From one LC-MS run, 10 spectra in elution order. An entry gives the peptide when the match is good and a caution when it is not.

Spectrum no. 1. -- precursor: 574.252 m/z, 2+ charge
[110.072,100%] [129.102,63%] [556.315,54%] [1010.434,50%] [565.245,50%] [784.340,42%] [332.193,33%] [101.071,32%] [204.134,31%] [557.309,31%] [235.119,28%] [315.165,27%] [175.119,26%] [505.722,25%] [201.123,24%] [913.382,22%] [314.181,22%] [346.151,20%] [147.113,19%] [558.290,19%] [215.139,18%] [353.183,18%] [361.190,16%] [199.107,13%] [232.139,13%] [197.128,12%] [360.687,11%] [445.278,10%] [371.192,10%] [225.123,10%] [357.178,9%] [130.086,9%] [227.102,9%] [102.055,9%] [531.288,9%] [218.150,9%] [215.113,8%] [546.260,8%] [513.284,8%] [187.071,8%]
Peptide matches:
  HPESNFC(pam)SR	favoured
Identified fragments: {"imm E": 102.055, "imm H": 110.072, "y1": 175.119, "b2": 235.119, "b3-H2O": 346.151, "y8 2+": 505.722, "y6": 784.340, "y7": 913.382, "y8": 1010.434}

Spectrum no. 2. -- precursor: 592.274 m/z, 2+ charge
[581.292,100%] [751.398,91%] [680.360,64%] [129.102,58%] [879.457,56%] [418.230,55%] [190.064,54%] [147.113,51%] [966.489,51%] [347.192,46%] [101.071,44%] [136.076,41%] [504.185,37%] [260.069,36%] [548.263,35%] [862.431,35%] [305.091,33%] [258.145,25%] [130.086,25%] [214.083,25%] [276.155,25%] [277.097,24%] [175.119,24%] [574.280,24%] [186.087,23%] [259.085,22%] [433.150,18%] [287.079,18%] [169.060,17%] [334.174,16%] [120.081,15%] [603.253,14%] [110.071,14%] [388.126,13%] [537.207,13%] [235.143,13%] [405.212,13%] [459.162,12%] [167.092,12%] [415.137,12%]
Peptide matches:
  (cam)-C(cam)SQAVYAAEK	probable
Modifications: carbamidomethylation on the N-terminus and carbamidomethylation on C1
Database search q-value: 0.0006
Identified fragments: {"imm Q": 101.071, "y1-H2O": 129.102, "y1-NH3": 130.086, "imm Y": 136.076, "y1": 147.113, "a1": 190.064, "y2-H2O": 258.145, "y2": 276.155, "a2": 277.097, "b2-H2O": 287.079, "b2": 305.091, "int AVY": 334.174, "y3": 347.192, "int AVYA": 405.212, "b3-H2O": 415.137, "y4": 418.230, "b3": 433.150, "b4": 504.185, "y5": 581.292, "b5": 603.253, "y6": 680.360, "y7": 751.398, "y8-NH3": 862.431, "y8": 879.457, "y9": 966.489}

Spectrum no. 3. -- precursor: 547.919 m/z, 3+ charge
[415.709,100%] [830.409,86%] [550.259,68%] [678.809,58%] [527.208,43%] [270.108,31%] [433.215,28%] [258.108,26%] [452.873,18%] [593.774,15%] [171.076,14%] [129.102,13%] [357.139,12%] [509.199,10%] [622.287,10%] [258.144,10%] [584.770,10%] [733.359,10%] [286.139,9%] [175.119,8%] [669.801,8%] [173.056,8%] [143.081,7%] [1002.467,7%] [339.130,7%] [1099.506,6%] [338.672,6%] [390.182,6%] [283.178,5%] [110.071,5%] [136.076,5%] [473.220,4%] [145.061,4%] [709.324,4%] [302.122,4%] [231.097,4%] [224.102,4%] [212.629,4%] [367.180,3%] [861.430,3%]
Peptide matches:
  DGIP(ox)GSPGDPGKDGGSGR	favoured
Identified fragments: {"int P(ox)G-CO": 143.081, "a2": 145.061, "int P(ox)G": 171.076, "b2": 173.056, "y1": 175.119, "int P(ox)GS": 258.108, "a3": 258.144, "int PGD": 270.108, "int PGK": 283.178, "b3": 286.139, "y7 2+": 338.672, "int SPGD": 357.139, "y8 2+": 367.180, "y9 2+": 415.709, "y5": 433.215, "y15 3+": 452.873, "y10 2+": 473.220, "int P(ox)GSPGD": 527.208, "y12 2+": 550.259, "y13-H2O 2+": 584.770, "y13 2+": 593.774, "y14 2+": 622.287, "y15-H2O 2+": 669.801, "y15 2+": 678.809, "y8": 733.359, "y9": 830.409, "y11": 1002.467, "y12": 1099.506}

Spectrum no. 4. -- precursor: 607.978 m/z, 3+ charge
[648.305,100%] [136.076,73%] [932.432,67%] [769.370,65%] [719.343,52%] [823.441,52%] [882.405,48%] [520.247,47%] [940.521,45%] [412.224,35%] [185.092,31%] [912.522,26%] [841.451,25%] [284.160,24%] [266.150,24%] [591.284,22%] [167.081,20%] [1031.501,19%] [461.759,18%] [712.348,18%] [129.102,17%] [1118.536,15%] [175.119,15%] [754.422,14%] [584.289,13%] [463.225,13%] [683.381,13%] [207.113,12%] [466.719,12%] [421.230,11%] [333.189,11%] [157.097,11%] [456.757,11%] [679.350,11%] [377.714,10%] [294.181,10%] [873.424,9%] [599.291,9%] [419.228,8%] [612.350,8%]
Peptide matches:
  VR(me)PASSAASVYAGAGGSGSR	favoured
Identified fragments: {"imm Y": 136.076, "y1": 175.119, "b7-H2O 2+": 333.189, "b8 2+": 377.714, "b9-H2O 2+": 412.224, "b9 2+": 421.230, "b10-H2O 2+": 461.759, "y5": 463.225, "y6": 520.247, "y7": 591.284, "b6": 612.350, "y8": 648.305, "b7": 683.381, "y9": 719.343, "b8": 754.422, "b9-H2O": 823.441, "b9": 841.451, "y10": 882.405, "a10": 912.522, "b10": 940.521}

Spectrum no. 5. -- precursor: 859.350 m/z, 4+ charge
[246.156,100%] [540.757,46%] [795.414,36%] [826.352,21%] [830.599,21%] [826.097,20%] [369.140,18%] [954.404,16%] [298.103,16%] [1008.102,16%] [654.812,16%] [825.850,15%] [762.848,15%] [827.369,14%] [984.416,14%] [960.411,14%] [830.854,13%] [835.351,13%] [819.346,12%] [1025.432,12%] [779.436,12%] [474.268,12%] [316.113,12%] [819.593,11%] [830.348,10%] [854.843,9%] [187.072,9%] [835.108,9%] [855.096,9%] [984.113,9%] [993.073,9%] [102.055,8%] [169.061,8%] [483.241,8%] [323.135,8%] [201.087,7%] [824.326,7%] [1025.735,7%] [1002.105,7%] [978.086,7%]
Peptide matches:
  EGEAAGGDHETES(ph)TSDKETDIDDRYGDLDAR	outside chance
  EGEAAGGDHETESTS(ph)DKETDIDDRYGDLDAR	outside chance
  EGEAAGGDHET(ph)ESTSDKETDIDDRYGDLDAR	outside chance
  EGEAAGGDHETEST(ph)SDKETDIDDRYGDLDAR	outside chance
Too few site-determining ions to place the modification firmly.
Identified fragments (best match): {"a1": 102.055, "b2-H2O": 169.061, "b2": 187.072, "int EA": 201.087, "y2": 246.156, "b3-H2O": 298.103, "b3": 316.113, "b4-H2O": 369.140, "y4": 474.268, "y8 2+": 483.241, "y9 2+": 540.757, "y11 2+": 654.812, "y13 2+": 762.848, "b9": 824.326, "y14 2+": 827.369, "parent-H2O 4+": 854.843, "parent-NH3 4+": 855.096, "y26 3+": 993.073}

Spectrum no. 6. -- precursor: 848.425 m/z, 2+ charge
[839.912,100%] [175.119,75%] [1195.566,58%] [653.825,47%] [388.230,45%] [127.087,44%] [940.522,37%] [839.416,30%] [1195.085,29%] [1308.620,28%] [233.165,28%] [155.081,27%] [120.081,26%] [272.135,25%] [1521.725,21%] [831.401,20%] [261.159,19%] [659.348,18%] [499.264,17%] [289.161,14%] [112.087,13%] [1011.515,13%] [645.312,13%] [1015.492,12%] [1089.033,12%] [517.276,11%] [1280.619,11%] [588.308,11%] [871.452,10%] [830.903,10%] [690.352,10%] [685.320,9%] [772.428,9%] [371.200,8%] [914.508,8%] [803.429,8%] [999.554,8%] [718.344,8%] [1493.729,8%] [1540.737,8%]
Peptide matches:
  FLEQQNAALAAEVNR, carrying a sodium ion in place of a proton (+21.982 Da) at an undetermined site	probable
Identified fragments: {"imm R-NH3": 112.087, "imm F": 120.081, "y1": 175.119, "a2": 233.165, "b2": 261.159, "y2-NH3": 272.135, "y2": 289.161, "y3-NH3": 371.200, "y3": 388.230, "y4-H2O": 499.264, "y4": 517.276, "y5": 588.308, "y6": 659.348, "y13 2+": 718.344, "y7": 772.428, "parent-H2O 2+": 839.416, "parent-NH3 2+": 839.912, "y9": 914.508, "y10-NH3": 1011.515, "a12": 1280.619, "b12": 1308.620, "a14": 1493.729, "b14": 1521.725}

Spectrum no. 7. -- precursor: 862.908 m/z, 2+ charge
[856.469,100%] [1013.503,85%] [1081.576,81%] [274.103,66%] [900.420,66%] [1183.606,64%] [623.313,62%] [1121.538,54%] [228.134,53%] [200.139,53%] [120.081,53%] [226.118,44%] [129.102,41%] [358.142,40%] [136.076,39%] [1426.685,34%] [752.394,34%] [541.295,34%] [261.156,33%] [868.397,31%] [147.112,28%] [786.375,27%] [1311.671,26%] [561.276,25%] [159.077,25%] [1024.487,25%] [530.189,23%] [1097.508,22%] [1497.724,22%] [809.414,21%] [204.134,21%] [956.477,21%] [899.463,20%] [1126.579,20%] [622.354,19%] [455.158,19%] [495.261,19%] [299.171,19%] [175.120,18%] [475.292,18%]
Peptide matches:
  C(pyrocam)LTDGNPQPHFTINK	favoured
Identified fragments: {"imm F": 120.081, "y1-H2O": 129.102, "y1": 147.112, "y2": 261.156, "int TDG": 274.103, "b3": 358.142, "b4-H2O": 455.158, "y4": 475.292, "b5": 530.189, "y9 2+": 541.295, "y5": 622.354, "y7": 856.469, "y9": 1081.576}

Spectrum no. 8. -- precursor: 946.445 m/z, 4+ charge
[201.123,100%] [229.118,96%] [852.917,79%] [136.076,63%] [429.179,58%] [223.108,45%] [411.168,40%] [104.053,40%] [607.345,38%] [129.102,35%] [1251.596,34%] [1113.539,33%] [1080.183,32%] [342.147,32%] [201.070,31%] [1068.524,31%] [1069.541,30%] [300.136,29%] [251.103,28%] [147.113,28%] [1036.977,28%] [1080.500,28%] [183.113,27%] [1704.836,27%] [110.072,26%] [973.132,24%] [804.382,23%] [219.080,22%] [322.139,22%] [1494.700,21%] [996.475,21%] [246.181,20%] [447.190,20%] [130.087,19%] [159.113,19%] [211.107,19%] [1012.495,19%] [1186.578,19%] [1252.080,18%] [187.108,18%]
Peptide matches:
  EVMSVSYASTNLEWLHGC(pam)PPPYHTFEEPTYVK	uncertain
Identified fragments: {"imm M": 104.053, "imm H": 110.072, "y1-H2O": 129.102, "y1-NH3": 130.087, "imm Y": 136.076, "y1": 147.113, "int SV-CO": 159.113, "int SV": 187.108, "int MS-H2O": 201.070, "a2": 201.123, "b2-H2O": 211.107, "int MS": 219.080, "int SY-CO": 223.108, "b2": 229.118, "y2": 246.181, "int SY": 251.103, "int SYA": 322.139, "b3-H2O": 342.147, "b4-H2O": 429.179, "b4": 447.190, "y5": 607.345, "y13 2+": 804.382, "y14 2+": 852.917, "y25 3+": 996.475, "y8": 1012.495, "y17 2+": 1036.977, "y9": 1113.539, "y14": 1704.836}

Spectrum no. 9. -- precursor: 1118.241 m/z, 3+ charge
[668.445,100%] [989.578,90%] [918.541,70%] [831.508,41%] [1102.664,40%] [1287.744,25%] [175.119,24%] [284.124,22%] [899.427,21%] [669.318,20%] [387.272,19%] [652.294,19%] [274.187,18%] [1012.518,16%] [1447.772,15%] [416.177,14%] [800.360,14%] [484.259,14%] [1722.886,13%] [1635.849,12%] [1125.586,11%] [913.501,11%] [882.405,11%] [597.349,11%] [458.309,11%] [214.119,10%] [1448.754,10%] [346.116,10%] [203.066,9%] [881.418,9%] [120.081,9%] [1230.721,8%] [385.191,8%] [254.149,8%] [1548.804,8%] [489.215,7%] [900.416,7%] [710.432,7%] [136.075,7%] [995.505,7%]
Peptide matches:
  DSVNPGVM(ox)VLLSC(cam)GALSSTC(cam)GQLASYPLALVR picked at isotope +1	probable
Modifications: oxidation on M8, carbamidomethylation on C13 and carbamidomethylation on C20
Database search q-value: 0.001
Identified fragments: {"imm Y": 136.075, "y1": 175.119, "b2": 203.066, "int VN": 214.119, "int PGV": 254.149, "y2": 274.187, "b3-H2O": 284.124, "int C(cam)GQ": 346.116, "y3": 387.272, "b4": 416.177, "y4": 458.309, "b7-NH3": 652.294, "y6": 668.445, "b7": 669.318, "y7": 831.508, "y8": 918.541, "y9": 989.578, "y10": 1102.664, "y11": 1230.721, "y12": 1287.744, "y13": 1447.772, "y15": 1635.849, "y16": 1722.886}

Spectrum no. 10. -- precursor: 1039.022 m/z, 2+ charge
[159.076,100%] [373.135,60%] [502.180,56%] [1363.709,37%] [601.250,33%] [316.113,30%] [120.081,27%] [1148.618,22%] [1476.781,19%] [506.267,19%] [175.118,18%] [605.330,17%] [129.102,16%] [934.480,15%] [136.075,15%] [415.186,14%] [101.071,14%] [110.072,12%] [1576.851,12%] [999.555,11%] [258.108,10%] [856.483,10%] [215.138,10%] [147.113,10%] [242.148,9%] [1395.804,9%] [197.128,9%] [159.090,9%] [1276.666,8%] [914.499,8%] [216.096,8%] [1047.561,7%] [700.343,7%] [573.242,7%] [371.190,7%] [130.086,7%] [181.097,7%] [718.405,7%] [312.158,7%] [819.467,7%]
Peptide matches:
  (cam)-DAEEVISQTIDTIVDMIK	uncertain
  D(cam)AEEVISQTIDTIVDMIK	outside chance
  DAE(cam)EVISQTIDTIVDMIK	outside chance
  DAEE(cam)VISQTIDTIVDMIK	outside chance
Too few site-determining ions to place the modification firmly.
Identified fragments (best match): {"imm Q": 101.071, "y1-H2O": 129.102, "y1-NH3": 130.086, "y1": 147.113, "int TI-H2O": 197.128, "int TI": 215.138, "a2": 216.096, "b3": 373.135, "b4": 502.180, "y4": 506.267, "b5": 601.250, "y5": 605.330, "y6": 718.405, "y7": 819.467, "y8": 934.480, "y9": 1047.561, "y10": 1148.618, "y11": 1276.666, "y12": 1363.709, "y13": 1476.781}

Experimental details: Organism: Mus musculus. Sample conditions: genotype: wild type; material: bladder; extract: integral membrane fraction (carbonate-extracted); time: adult. The proteins were cleaved with trypsin.